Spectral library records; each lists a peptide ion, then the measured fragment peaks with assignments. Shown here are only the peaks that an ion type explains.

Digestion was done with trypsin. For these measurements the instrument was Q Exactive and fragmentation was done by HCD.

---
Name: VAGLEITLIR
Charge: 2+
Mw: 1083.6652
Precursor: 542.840
ions:
- [86.10, 10000, "L/I immonium"]
- [143.12, 5791, "a2"]
- [914.57, 5156, "y8"]
- [744.46, 4519, "y6"]
- [171.11, 4429, "b2"]
- [228.13, 3423, "b3"]
- [615.42, 2725, "y5"]
- [175.12, 2281, "y1"]
- [502.33, 2209, "y4"]
- [985.60, 1732, "y9"]
- [313.22, 1210, "a4"]
- [326.17, 902, "internal EIT-H2O"]
- [102.06, 818, "E immonium"]
- [215.14, 814, "internal IT"]
- [243.13, 800, "internal LE"]
- [857.54, 682, "y7"]
- [84.05, 669, "E-H2O immonium"]
- [401.29, 565, "y3"]
- [371.19, 548, "internal AGLE"]
- [288.20, 529, "y2"]
- [242.15, 524, "internal AGL"]
- [300.16, 520, "internal GLE"]
- [344.18, 453, "internal EIT"]
- [341.22, 426, "b4"]
- [197.13, 416, "internal IT-H2O"]
- [470.26, 414, "b5"]
- [726.46, 390, "y6-H2O"]
Match confidence: 0.99

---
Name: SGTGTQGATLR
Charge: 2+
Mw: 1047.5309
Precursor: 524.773
ions:
- [517.31, 10000, "y5"]
- [645.37, 6616, "y6"]
- [803.44, 5493, "y8"]
- [443.74, 3752, "y9-H2O^2"]
- [746.42, 3235, "y7"]
- [74.06, 3037, "T immonium"]
- [175.12, 3015, "y1"]
- [515.77, 2108, "precursor-H2O^2"]
- [145.06, 1993, "b2"]
- [386.17, 1891, "b5-H2O"]
- [389.25, 1729, "y3"]
- [460.29, 1714, "y4"]
- [159.08, 1620, "internal GT"]
- [285.12, 1616, "b4-H2O"]
- [393.21, 1476, "y8-H2O^2"]
- [288.20, 1423, "y2"]
- [246.11, 1348, "b3"]
- [628.34, 1348, "y6-NH3"]
- [472.25, 1276, "y10-H2O^2"]
- [364.71, 1107, "y7-H2O^2"]
- [228.10, 1091, "b3-H2O"]
- [785.42, 861, "y8-H2O"]
- [131.08, 858, "internal GT-CO"]
- [786.41, 731, "y8-NH3"]
- [218.11, 468, "a3"]
- [84.05, 461, "Q-NH3 immonium"]
- [86.10, 458, "L/I immonium"]
- [212.10, 428, "internal TQ-H2O"]
- [101.07, 399, "Q immonium"]
- [216.10, 399, "internal GTG"]
- [117.07, 382, "a2"]
- [303.13, 367, "b4"]
- [452.74, 357, "y9^2"]
- [215.14, 351, "internal TL"]
- [514.23, 317, "b6-H2O"]
- [198.09, 303, "internal GTG-H2O"]
- [904.48, 273, "y9"]
- [230.11, 267, "internal TQ"]
- [186.09, 251, "internal QG"]
Match confidence: 0.99

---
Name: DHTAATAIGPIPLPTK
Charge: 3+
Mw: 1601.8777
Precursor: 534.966
ions:
- [555.35, 10000, "y5"]
- [345.21, 7141, "y3"]
- [129.10, 7018, "y1-H2O"]
- [650.29, 5792, "b7-H2O"]
- [668.30, 5201, "b7"]
- [147.11, 4971, "y1"]
- [579.25, 3296, "b6-H2O"]
- [765.49, 2586, "y7"]
- [130.09, 2369, "y1-NH3"]
- [597.26, 1800, "b6"]
- [838.41, 1666, "b9"]
- [253.09, 1518, "b2"]
- [496.21, 1345, "b5"]
- [248.16, 1316, "y2"]
- [242.15, 1297, "internal AIG"]
- [325.65, 1262, "b7-H2O^2"]
- [327.20, 1222, "y3-H2O"]
Match confidence: 0.99

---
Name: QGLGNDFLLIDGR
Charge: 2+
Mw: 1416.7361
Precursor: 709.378
ions:
- [700.37, 10000, "precursor-H2O^2"]
- [232.14, 8423, "y2"]
- [573.34, 6147, "y5"]
- [1119.58, 4609, "y10"]
- [460.25, 4597, "y4"]
- [347.17, 4468, "y3"]
- [833.49, 4207, "y7"]
- [686.42, 4131, "y6"]
- [568.23, 4019, "b6-NH3"]
- [186.09, 3237, "b2"]
- [143.12, 2854, "internal GL-CO"]
- [948.51, 2720, "y8"]
- [171.11, 2681, "internal GL"]
- [299.17, 2534, "b3"]
- [175.12, 2455, "y1"]
- [282.14, 2434, "b3-NH3"]
- [120.08, 2098, "F immonium"]
- [715.30, 2018, "b7-NH3"]
- [1062.56, 1740, "y9"]
- [101.07, 1296, "a1"]
- [168.08, 1254, "b2-H2O"]
- [1232.67, 1127, "y11"]
- [339.17, 1113, "b4-NH3"]
- [286.14, 1110, "internal IDG"]
- [1168.60, 1072, "b11-H2O"]
- [453.21, 989, "b5-NH3"]
- [158.09, 891, "a2"]
- [567.25, 859, "b6-H2O"]
Match confidence: 0.99